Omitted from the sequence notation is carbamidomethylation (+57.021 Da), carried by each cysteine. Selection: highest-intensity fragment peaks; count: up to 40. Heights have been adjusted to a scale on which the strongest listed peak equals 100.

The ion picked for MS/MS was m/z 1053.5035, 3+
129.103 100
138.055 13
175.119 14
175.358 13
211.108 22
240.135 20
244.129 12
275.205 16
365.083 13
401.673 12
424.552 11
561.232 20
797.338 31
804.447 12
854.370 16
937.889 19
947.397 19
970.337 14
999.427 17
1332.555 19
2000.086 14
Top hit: no reliable match

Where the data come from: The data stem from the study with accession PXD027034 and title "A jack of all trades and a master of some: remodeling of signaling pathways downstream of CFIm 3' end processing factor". The sample under study is from Homo sapiens. Recorded for this sample: material: cultured cells (cell line). The mass spectrometer used for acquisition was Q Exactive HF.